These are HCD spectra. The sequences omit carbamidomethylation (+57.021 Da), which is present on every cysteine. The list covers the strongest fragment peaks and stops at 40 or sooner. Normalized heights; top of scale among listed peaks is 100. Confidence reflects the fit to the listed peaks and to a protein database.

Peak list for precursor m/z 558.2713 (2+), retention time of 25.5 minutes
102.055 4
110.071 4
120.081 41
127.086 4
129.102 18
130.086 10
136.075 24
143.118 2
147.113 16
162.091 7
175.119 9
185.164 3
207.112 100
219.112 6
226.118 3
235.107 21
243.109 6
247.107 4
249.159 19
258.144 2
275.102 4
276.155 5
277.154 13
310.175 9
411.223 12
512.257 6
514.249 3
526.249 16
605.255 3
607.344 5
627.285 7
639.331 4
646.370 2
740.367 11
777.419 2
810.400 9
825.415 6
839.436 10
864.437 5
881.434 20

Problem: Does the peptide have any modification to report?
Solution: Yes, the peptide has deamidation on N7.

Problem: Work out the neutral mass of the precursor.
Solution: It is 1114.528 Da, since (m/z − 1.00728) × 2 gives that value.

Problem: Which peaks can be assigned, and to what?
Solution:
- y1 +K, 147.113
- y2 +Y, 310.175
- y3 +T, 411.223
- y4 +N[+0.9840], 526.249
- y5 +L, 639.331
- y7 +GN, 810.400
- y8 +A, 881.434
- b2 +SF, 235.107
- y1-H2O, 129.102
- y1-NH3, 130.086
- a2, 207.112
- internal FA, 219.112
- internal AGN, 243.109
- F immonium, 120.081
- Y immonium, 136.075

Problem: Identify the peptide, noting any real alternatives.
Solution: SFAGNLN[+0.9840]TYK 0.99

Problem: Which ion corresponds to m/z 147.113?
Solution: m/z 147.113 is due to y1, that is, the last residue (K), charge 1+.

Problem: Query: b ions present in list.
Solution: b2.

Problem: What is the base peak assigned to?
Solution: Peak m/z 207.112 -> a2: the first 2 residues (SF), charge 1+, minus CO.

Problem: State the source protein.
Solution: ATP-dependent 6-phosphofructokinase, platelet type (PFKP, Q01813), residues 386 to 395.